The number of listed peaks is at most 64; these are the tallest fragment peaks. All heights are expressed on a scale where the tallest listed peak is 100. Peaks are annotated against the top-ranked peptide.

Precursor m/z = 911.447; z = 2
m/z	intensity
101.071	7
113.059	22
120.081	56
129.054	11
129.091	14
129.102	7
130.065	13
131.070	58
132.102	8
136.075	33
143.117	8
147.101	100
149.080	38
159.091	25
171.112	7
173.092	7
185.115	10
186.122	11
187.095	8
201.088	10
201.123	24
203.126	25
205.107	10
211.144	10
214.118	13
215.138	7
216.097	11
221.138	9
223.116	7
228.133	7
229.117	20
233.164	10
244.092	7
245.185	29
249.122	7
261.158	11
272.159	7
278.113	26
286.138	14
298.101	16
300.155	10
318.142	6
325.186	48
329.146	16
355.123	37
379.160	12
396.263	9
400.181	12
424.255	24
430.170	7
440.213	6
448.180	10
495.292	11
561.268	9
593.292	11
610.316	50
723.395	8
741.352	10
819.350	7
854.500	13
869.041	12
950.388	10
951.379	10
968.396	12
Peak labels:
mz,ion
132.10,y1
245.19,y2
854.50,y8
278.11,b2
379.16,b3
968.40,b8
448.18,b4-H2O
561.27,b5-H2O
819.35,b7-H2O
950.39,b8-H2O
951.38,b8-NH3
136.08,imm Y
Interpretation: YNTSIEEMPLNVADLI
Confidence: 80%

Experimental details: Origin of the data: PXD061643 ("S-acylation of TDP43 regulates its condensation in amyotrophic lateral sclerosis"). The sample under study is from Homo sapiens. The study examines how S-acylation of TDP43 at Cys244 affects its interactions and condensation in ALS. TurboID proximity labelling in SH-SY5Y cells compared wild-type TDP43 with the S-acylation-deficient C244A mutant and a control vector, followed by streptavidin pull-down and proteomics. Experimental condition: strain: SH-SY5Y; material: cells; genotype: TurboID-TDP43 wild type; extract: streptavidin pull-down. Digestion of the proteins employed trypsin. These are HCD spectra acquired on Q Exactive.